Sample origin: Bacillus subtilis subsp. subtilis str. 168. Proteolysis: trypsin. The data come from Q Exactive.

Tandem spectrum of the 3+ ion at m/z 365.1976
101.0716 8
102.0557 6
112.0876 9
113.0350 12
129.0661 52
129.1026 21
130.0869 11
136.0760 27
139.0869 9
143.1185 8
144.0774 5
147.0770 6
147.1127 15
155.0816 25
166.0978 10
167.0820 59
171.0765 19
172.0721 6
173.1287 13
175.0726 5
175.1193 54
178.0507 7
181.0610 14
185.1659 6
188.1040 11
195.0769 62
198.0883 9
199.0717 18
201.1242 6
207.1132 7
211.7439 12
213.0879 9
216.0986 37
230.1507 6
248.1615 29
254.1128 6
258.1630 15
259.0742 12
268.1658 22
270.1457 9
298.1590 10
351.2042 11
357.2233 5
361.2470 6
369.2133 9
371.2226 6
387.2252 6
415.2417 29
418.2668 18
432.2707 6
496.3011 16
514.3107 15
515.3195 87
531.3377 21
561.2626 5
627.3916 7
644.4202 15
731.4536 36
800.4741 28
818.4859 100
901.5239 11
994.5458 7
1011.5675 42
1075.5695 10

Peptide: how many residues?
Length: 9 residues.

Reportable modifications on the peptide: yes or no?
Yes, as follows: oxidation on M2.

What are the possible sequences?
QM(ox)SSLVTRR, probability 0.99

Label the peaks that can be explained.
a1: 101.0716
Imm-R-NH3: 112.0876
y1: 175.1193
b2-NH3: 259.0742
y6-H2O 2+: 357.2233
int. SSLV: 387.2252
y3-NH3: 415.2417
y3: 432.2707
y4-NH3: 514.3107
y4: 531.3377
y5-NH3: 627.3916
y5: 644.4202
y6: 731.4536
y7-H2O: 800.4741
y7: 818.4859
y8-CH4SO: 901.5239

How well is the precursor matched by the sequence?
The computed m/z is 365.1976; the error is therefore 0.0 ppm.

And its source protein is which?
Dihydrolipoyl dehydrogenase (pdhD, P21880), residues 218 to 226.

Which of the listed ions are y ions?
y1, y3, y4, y5, y6 and y7.